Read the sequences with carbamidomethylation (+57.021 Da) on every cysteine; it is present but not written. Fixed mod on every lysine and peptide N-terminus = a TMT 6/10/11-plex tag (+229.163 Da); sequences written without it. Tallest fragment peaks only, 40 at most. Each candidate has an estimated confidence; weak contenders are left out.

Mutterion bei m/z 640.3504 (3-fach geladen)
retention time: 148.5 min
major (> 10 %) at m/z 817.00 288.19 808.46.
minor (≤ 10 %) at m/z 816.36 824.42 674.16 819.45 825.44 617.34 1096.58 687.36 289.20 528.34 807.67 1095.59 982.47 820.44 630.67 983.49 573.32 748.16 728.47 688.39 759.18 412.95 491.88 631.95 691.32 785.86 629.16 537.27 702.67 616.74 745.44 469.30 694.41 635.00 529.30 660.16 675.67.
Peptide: NALYQYLHNGLDLR
Certainty: almost certain, 99%
Alternatives: none in contention
Modified residues: only the fixed ones; Explained intensity: 31%; Backbone bonds with an ion: 9 of 13; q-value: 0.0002; Source protein: Inositol hexakisphosphate kinase 1 (IP6K1, Q92551); Position in protein: 291-304; Species: Homo sapiens; Order not shown by the fragments: N1-L3, G10-L11, L13-R14
Fragment matches:
288.19 y2
412.95 y7++
528.34 b3
529.30 b3 isotope
573.32 y5
687.36 y6
688.39 y6 isotope
691.32 b4
759.18 b11++
816.36 b12++
819.45 b5
820.44 b5 isotope
824.42 y7
982.47 b6
1095.59 b7

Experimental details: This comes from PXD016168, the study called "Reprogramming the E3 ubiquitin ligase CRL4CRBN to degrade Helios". Sample origin: Homo sapiens. Recorded for this sample: run type: fraction series; strain: Jurkat; material: cells; health: T-cell acute lymphoblastic leukemia cell line; time: 4 hours; tmt channels: vehicle (DMSO) x3, ALV1 1 µM, ALV2 1 µM; fraction: 1. The digestion used trypsin. Tandem mass spectra were obtained on Orbitrap Fusion Lumos by means of CID fragmentation. MS2 resolution: low (0.5 m/z tolerance).